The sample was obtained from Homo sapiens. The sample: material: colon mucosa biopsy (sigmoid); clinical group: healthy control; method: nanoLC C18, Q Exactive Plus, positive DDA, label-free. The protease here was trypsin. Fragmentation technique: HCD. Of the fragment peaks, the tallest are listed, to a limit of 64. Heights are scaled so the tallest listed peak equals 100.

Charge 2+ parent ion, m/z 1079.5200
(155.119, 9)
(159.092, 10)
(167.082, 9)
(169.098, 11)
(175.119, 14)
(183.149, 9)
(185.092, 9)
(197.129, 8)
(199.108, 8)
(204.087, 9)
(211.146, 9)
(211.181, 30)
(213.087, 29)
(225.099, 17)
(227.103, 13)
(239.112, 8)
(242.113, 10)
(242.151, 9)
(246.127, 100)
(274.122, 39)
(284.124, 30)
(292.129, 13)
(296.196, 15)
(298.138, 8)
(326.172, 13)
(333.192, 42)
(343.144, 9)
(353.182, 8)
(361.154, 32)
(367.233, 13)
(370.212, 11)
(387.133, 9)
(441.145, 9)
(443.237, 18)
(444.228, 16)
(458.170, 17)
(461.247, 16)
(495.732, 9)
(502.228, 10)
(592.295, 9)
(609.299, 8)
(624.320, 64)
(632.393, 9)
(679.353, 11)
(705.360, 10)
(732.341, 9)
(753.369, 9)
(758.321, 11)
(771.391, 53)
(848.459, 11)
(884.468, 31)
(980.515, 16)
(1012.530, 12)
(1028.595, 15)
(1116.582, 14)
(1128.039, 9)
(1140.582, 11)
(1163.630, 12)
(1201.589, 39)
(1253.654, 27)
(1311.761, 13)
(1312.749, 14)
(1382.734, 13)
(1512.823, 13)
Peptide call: C[Carbamidomethyl]LSTAN[Deamidated]QELQQLFYQWK
Certainty: 0.45
Runners-up: C[Carbamidomethyl]LSTANQ[Deamidated]ELQQLFYQWK (prob. 0.35); C[Carbamidomethyl]LSTANQELQQLFYQWK with an M+1 precursor (prob. 0.20)
Taxon: Homo sapiens; Measured neutral mass: 2157.025 Da
Assigned peaks for the leading candidate:
(155.119, 9) "unknown"
(159.092, 10) "Imm-W"
(167.082, 9) "unknown"
(169.098, 11) "unknown"
(175.119, 14) "unknown"
(183.149, 9) "unknown"
(185.092, 9) "unknown"
(197.129, 8) "unknown"
(199.108, 8) "unknown"
(204.087, 9) "unknown"
(211.146, 9) "unknown"
(211.181, 30) "unknown"
(213.087, 29) "unknown"
(225.099, 17) "unknown"
(227.103, 13) "unknown"
(239.112, 8) "unknown"
(242.113, 10) "unknown"
(242.151, 9) "int(LQ)"
(246.127, 100) "a2"
(274.122, 39) "b2"
(284.124, 30) "unknown"
(292.129, 13) "int(YQ)"
(296.196, 15) "unknown"
(298.138, 8) "unknown"
(326.172, 13) "unknown"
(333.192, 42) "y2"
(343.144, 9) "b3-H2O"
(353.182, 8) "unknown"
(361.154, 32) "b3"
(367.233, 13) "unknown"
(370.212, 11) "unknown"
(387.133, 9) "unknown"
(441.145, 9) "unknown"
(443.237, 18) "y3-H2O"
(444.228, 16) "y3-NH3"
(458.170, 17) "unknown"
(461.247, 16) "y3"
(495.732, 9) "unknown"
(502.228, 10) "unknown"
(592.295, 9) "unknown"
(609.299, 8) "unknown"
(624.320, 64) "y4"
(632.393, 9) "unknown"
(679.353, 11) "unknown"
(705.360, 10) "unknown"
(732.341, 9) "unknown"
(753.369, 9) "unknown"
(758.321, 11) "b7-H2O"
(771.391, 53) "y5"
(848.459, 11) "unknown"
(884.468, 31) "y6"
(980.515, 16) "unknown"
(1012.530, 12) "y7"
(1028.595, 15) "unknown"
(1116.582, 14) "unknown"
(1128.039, 9) "unknown"
(1140.582, 11) "y8"
(1163.630, 12) "unknown"
(1201.589, 39) "unknown"
(1253.654, 27) "y9"
(1311.761, 13) "unknown"
(1312.749, 14) "unknown"
(1382.734, 13) "y10"
(1512.823, 13) "unknown"